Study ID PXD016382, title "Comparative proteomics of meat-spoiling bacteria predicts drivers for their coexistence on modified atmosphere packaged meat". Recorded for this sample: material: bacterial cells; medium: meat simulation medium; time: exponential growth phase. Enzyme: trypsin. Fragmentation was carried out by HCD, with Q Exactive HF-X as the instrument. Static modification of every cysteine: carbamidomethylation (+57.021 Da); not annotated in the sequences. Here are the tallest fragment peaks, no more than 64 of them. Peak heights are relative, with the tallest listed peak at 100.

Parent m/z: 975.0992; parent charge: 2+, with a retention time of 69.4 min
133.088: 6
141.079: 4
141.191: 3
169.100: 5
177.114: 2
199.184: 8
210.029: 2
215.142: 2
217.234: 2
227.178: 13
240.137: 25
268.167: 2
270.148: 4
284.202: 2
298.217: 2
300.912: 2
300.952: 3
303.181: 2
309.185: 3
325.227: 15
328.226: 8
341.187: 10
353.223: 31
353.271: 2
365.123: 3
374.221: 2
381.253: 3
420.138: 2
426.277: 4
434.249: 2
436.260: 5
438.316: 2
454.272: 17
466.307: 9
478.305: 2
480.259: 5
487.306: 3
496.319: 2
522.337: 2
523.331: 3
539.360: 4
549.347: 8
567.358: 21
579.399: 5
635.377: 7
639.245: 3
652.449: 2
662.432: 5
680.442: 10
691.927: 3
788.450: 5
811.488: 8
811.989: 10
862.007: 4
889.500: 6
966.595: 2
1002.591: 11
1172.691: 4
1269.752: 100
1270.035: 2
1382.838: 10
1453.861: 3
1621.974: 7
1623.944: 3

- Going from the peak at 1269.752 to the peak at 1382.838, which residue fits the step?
  The difference is 113.086, which corresponds to leucine or isoleucine (L/I), residue mass 113.084.

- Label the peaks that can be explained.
  y3 303.18, y4 374.22, y5 487.31, y8 788.45, y9 889.50, y10 1002.59, y12 1172.69, y13 1269.75, y13^2+ 635.38, y14 1382.84, y14^2+ 691.93, y15 1453.86, y17 1621.97, y17^2+ 811.49, y18^2+ 862.01, b2 227.18, b3 328.23, b5 496.32, b6 567.36, b7 680.44, b5-18 478.31, b6-18 549.35, b7-18 662.43, a2 199.18, a6 539.36, a7 652.45, parent-17^2+ 966.60, internal-PA 169.10, internal-IT 215.14, internal-PAA 240.14, internal-LPG 268.17, internal-TPA 270.15, internal-GIL 284.20, internal-ILA 298.22, internal-TPAA 341.19, internal-PAAL 353.22, internal-LPGI 381.25, y17^2+ 13C 811.99

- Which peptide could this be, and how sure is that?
  IITPAALPGILTGMILAAGR [99%]

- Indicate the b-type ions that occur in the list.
  b2, b3, b5, b6 and b7.

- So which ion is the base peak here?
  The peak at m/z 1269.752 is the ion y13, which here means the last 13 residues (PGILTGMILAAGR), charge 1+.

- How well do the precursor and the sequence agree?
  The calculated m/z equals 975.0844; accordingly, the error equals +15.1 ppm.